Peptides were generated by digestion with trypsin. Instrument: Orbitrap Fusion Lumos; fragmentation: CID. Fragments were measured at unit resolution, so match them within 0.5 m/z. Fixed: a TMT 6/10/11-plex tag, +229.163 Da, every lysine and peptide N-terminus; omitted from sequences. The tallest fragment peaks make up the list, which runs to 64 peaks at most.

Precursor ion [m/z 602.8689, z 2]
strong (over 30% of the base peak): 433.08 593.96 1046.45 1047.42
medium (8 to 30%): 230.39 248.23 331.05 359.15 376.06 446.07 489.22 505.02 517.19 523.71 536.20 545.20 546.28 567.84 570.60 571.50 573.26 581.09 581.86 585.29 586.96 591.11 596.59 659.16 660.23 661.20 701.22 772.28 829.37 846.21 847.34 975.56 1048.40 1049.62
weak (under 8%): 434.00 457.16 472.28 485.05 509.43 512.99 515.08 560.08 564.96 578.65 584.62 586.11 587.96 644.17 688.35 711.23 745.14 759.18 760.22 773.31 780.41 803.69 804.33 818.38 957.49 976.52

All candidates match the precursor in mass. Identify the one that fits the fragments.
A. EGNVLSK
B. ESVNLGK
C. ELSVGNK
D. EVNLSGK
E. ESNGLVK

Choice B (ESVNLGK). Series b and y, matched ions: 4 for A, 13 for B, 5 for C, 6 for D and 8 for E.

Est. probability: 0.99
Identified fragments: 331.05 -> a1, 359.15 -> b1 or y1-NH3, 376.06 -> y1, 433.08 -> y2, 434.00 -> y2 13C, 446.07 -> b2, 517.19 -> a3, 545.20 -> b3, 593.96 -> prec-H2O++, 659.16 -> b4, 660.23 -> y4, 661.20 -> y4 13C, 759.18 -> y5, 772.28 -> b5, 773.31 -> b5 13C, 829.37 -> b6, 846.21 -> y6